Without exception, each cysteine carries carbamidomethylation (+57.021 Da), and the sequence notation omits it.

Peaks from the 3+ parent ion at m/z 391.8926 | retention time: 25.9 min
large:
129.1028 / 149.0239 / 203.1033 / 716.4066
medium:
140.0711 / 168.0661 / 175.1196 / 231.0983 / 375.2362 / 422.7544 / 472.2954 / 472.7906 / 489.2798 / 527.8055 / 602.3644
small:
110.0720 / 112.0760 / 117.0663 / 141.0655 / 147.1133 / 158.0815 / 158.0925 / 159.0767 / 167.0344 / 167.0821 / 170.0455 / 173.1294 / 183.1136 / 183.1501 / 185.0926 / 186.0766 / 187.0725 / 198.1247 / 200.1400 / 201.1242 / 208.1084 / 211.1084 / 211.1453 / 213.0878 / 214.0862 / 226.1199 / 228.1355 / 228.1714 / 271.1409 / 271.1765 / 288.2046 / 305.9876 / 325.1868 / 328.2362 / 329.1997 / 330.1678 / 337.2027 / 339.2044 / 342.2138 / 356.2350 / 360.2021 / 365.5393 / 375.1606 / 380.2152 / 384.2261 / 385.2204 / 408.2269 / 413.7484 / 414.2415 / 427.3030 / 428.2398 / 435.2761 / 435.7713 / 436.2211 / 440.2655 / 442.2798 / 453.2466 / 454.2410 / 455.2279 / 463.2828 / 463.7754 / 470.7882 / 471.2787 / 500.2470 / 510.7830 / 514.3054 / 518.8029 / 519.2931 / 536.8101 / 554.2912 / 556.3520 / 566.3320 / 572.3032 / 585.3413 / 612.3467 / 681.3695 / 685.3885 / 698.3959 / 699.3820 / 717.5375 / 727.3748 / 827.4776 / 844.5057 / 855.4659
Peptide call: TEVKNLNSIR [99%]
Modified residues: none | Explained intensity: 58% | Source protein: Glutamyl-tRNA(Gln) amidotransferase subunit B, mitochondrial (GATB, O75879) | Taxon: Homo sapiens | Observed mass: 1172.656 Da | Residues the ladder does not order: none
Ion assignments:
- y1, 175.12
- y2, 288.20
- y3, 375.24
- y4, 489.28
- y5, 602.36
- y6, 716.41
- y7, 844.51
- y7^2+, 422.75
- y8^2+, 472.30
- y9^2+, 536.81
- b2, 231.10
- b3, 330.17
- b5, 572.30
- b6, 685.39
- y1-NH3, 158.09
- y2-NH3, 271.18
- y5-NH3, 585.34
- y6-H2O, 698.40
- y6-NH3, 699.38
- y7-NH3, 827.48
- y7-H2O^2+, 413.75
- y7-NH3^2+, 414.24
- y8-H2O^2+, 463.28
- y8-NH3^2+, 463.78
- y9-H2O^2+, 527.81
- b2-H2O, 213.09
- b5-H2O, 554.29
- a2, 203.10
- internal SI-CO, 173.13
- internal SI-H2O, 183.11
- internal NL-CO, 200.14
- internal SI, 201.12
- internal NL, 228.14
- internal VK, 228.17
- internal VKN, 342.21

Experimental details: The sample was prepared from Homo sapiens. Proteins were proteolysed with trypsin. Fragmentation = HCD.